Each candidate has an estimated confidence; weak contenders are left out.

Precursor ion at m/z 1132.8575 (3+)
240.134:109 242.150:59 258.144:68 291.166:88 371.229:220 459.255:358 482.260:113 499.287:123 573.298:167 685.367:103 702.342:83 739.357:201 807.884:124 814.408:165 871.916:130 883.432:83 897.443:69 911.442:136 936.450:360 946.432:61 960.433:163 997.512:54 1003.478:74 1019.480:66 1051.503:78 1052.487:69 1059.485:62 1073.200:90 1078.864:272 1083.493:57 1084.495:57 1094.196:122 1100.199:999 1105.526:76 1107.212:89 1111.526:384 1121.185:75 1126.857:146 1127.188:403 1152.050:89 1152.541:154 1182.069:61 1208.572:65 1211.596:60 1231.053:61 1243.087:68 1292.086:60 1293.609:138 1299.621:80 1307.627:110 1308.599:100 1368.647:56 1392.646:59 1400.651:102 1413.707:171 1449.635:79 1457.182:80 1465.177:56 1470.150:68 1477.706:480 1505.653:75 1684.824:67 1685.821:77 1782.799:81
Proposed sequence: KEIQWES[Phospho]LTTSAAEGAHPSPLM[Oxidation]PHENPASGK
Est. probability: 0.70
Close rivals: KEIQWESLTTS[Phospho]AAEGAHPSPLM[Oxidation]PHENPASGK, probability 0.15; KEIQWESLT[Phospho]TSAAEGAHPSPLM[Oxidation]PHENPASGK, probability 0.10; KEIQWESLTT[Phospho]SAAEGAHPSPLM[Oxidation]PHENPASGK, probability 0.05
These differ only in where the modification sits.
Neutral mass: 3395.551 Da
Peak identities, taking the likeliest candidate: 240.134 [b(2)-H2O] | 242.150 [int(IQ)] | 258.144 [b(2)] | 291.166 [y(3)] | 371.229 [b(3)] | 459.255 [y(5)] | 482.260 [b(4)-NH3] | 499.287 [b(4)] | 573.298 [y(6)] | 685.367 [b(5)] | 702.342 [y(7)] | 739.357 [y(14)++] | 807.884 [y(15)++] | 814.408 [b(6)] | 871.916 [y(17)++] | 883.432 [b(7)-H3PO4] | 911.442 [b(17)-H3PO4++] | 936.450 [y(9)] | 960.433 [b(17)++] | 1003.478 [b(19)-H3PO4++] | 1019.480 [y(10)-CH4SO] | 1052.487 [b(19)++] | 1083.493 [y(10)] | 1084.495 [y(10) isotope] | 1100.199 [precursor-H3PO4+++] | 1111.526 [precursor-CH4SO+++] | 1126.857 [precursor-H2O+++] | 1127.188 [precursor-NH3+++] | 1152.050 [y(23)++] | 1152.541 [y(23)++ isotope] | 1182.069 [b(22)-H3PO4++] | 1208.572 [y(24)++] | 1231.053 [b(22)++] | 1243.087 [y(25)-H3PO4++] | 1292.086 [y(25)++] | 1293.609 [y(12)] | 1307.627 [y(26)-H3PO4++] | 1400.651 [y(27)-H3PO4++] | 1413.707 [y(14)-CH4SO] | 1449.635 [y(27)++] | 1477.706 [y(14)] | 1684.824 [b(16)-H3PO4] | 1685.821 [y(16)] | 1782.799 [b(16)]

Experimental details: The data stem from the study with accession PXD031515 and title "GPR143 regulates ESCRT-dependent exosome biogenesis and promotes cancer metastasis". The sample was prepared from Homo sapiens. Instrument: Q Exactive.